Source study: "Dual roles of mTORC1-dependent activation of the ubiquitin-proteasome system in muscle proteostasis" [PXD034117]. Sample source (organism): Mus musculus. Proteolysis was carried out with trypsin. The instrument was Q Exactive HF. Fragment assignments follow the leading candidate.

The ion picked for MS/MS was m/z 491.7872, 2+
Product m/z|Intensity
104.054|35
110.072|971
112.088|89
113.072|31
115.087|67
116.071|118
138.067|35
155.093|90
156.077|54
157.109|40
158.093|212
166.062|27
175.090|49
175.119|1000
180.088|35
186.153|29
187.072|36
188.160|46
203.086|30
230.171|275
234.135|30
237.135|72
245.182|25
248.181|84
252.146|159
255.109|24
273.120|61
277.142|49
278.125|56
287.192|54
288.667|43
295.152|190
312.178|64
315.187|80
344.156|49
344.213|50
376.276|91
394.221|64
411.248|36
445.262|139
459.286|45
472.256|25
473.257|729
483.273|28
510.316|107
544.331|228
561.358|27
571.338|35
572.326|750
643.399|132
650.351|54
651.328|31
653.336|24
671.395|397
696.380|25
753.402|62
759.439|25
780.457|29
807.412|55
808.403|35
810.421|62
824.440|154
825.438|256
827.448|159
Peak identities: 110.072 H immonium, 112.088 R-17 immonium, 157.109 y1-18, 158.093 y1-17, 175.119 y1, 187.072 internal GE, 230.171 tag ion, 237.135 internal VH, 287.192 b1, 295.152 y2-17, 312.178 y2, 344.213 b2, 394.221 y3-17, 411.248 y3, 445.262 a3, 473.257 b3, 483.273 precursor-17^2, 510.316 y4, 544.331 a4, 572.326 b4, 643.399 a5, 671.395 b5, 696.380 y6
Peptide candidates:
- [+229.1629]-GGEVVHR | 0.99
Molecular formula: C39[13C]4H72N13[15N]O12
Calculated monoisotopic mass: 981.5559 Da
Intensity explained: 70%
Bond coverage: 6 of 6
Protein match: Protein phosphatase PTC7 homolog (Pptc7, Q6NVE9)
Location: 172-178
Species: Mus musculus
Precursor neutral mass: 981.560 Da